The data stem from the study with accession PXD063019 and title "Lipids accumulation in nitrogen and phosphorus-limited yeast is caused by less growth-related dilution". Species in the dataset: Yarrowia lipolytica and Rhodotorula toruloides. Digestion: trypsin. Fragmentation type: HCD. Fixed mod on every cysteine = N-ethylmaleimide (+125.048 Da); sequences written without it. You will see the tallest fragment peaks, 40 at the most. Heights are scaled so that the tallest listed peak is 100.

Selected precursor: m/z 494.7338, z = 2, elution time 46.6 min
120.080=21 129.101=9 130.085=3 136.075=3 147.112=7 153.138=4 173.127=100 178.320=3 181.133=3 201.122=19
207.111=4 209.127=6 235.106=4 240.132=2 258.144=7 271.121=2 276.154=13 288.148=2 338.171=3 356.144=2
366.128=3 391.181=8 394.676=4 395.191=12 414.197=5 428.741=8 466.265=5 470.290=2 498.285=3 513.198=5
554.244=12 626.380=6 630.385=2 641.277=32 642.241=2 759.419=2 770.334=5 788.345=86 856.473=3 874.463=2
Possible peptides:
1) SLFSYDQ(+0.98)K (prob. 99%)
Mods: deamidation on Q7
Chemical formula: C45H65N9O16
Share of listed intensity explained: 81%
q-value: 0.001
Peak labels:
- 173.127: a2
- 788.345: y6
- 641.277: y5
- 120.080: F immonium
- 201.122: b2
- 276.154: y2
- 554.244: y4
- 129.101: y1-H2O
- 391.181: y3
- 147.112: y1
- 258.144: y2-H2O
- 770.334: y6-H2O
- 513.198: int(FSYD)
- 207.111: int(FS-CO)
- 394.676: y6^2
- 235.106: int(FS)
- 366.128: int(SYD)
- 130.085: y1-NH3
- 136.075: Y immonium